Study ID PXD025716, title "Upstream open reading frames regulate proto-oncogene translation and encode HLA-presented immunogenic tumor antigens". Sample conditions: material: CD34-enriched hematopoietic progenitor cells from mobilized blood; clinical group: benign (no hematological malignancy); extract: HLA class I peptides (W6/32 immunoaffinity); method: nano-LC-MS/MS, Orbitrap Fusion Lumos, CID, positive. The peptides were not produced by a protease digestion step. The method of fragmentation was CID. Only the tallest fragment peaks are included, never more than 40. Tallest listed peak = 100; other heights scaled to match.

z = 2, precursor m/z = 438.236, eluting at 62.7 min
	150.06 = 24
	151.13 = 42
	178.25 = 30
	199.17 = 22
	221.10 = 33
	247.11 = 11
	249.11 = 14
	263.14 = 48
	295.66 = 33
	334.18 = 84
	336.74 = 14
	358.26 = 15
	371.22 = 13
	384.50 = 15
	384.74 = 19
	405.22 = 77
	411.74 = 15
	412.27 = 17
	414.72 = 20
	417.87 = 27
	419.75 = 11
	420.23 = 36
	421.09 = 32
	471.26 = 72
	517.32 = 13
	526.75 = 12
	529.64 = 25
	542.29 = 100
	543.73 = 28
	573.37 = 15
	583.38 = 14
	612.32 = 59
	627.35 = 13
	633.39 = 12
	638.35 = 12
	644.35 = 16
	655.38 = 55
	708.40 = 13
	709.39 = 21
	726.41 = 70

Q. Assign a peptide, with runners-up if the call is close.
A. TANALALAM, probability 99%

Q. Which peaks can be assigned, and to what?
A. 542.29 [b(6)]; 334.18 [y(3)]; 405.22 [y(4)]; 471.26 [b(5)]; 726.41 [b(8)]; 655.38 [b(7)]; 221.10 [y(2)]; 150.06 [y(1)]; 709.39 [b(8)-NH3]; 708.40 [b(8)-H2O]; 638.35 [b(7)-NH3]

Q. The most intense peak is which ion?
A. The peak at m/z 542.29 is b(6): the first 6 residues (TANALA), charge 1+.

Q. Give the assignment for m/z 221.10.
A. The ion y(2) accounts for m/z 221.10: the last 2 residues (AM), charge 1+.